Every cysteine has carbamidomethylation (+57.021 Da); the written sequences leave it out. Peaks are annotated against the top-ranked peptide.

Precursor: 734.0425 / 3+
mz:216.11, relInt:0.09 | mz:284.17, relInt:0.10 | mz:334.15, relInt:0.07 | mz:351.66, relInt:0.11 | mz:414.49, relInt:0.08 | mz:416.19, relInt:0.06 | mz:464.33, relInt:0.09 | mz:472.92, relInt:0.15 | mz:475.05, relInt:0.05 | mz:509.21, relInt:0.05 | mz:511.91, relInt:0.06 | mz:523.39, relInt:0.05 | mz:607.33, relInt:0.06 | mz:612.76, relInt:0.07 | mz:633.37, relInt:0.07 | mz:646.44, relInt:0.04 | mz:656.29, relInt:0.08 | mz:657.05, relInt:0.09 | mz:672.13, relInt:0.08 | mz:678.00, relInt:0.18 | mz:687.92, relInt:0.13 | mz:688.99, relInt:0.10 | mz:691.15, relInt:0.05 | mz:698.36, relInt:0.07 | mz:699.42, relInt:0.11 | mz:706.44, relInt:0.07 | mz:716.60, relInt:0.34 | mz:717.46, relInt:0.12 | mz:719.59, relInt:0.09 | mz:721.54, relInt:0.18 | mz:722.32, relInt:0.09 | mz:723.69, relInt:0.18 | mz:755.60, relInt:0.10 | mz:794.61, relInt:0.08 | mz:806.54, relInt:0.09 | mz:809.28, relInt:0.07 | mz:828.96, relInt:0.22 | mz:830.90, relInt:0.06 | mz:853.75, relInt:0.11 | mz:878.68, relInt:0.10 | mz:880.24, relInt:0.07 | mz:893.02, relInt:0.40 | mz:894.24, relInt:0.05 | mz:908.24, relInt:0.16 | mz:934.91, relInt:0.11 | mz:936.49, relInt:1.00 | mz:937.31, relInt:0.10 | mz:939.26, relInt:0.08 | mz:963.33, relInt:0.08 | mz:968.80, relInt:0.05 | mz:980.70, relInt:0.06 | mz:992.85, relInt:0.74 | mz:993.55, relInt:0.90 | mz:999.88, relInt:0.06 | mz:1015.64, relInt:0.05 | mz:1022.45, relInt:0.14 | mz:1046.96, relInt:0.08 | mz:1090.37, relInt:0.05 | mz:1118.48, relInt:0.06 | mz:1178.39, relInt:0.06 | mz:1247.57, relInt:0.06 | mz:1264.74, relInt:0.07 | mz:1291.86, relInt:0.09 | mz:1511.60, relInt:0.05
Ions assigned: y2 +HK = 284.17; y6 = 698.36; y9 +NPL = 1022.45; y9^2+ = 511.91; y13^2+ = 755.60; y14^2+ +F = 828.96; y15^2+ +Q = 893.02; y16^2+ +S = 936.49; y17^2+ +L = 992.85; b2 +SQ = 216.11; b4 +LS = 416.19; b6 +QF = 691.15; b10 = 1178.39; y10-NH3 = 1118.48; y8 or b16^2+ = 908.24
Peptide call: SQLSQFMDQINPLAELTHK (99%)
Modified residues: none | Monoisotopic mass: 2199.0994 Da | Intensity explained: 39% | Protein's organism: Akkermansia muciniphila | Stretches of unproven order: S1-Q2, M7-I10, N11-L13, A14-T17, H18-K19

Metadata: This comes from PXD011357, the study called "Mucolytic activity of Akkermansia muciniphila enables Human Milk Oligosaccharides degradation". Sampled organism(s): Akkermansia muciniphila ATCC BAA-835. The study asks whether Akkermansia muciniphila can grow on human milk and degrade human milk oligosaccharides using its mucin-degrading enzymes. Label-free proteomics compared cells grown in basal medium with purified mucin (15 h) against cells grown with 10% human milk (48 h), with 4 biological replicates each and each gel lane cut into three slices. Conditions of this sample: strain: Muc T (ATCC BAA-835); material: cells; genotype: wild type; medium: basal medium with 0.5% purified mucin; time: 15 h. Proteolysis: trypsin. Data were collected with CID fragmentation on LTQ Orbitrap. Fragment tolerance: 0.5 m/z.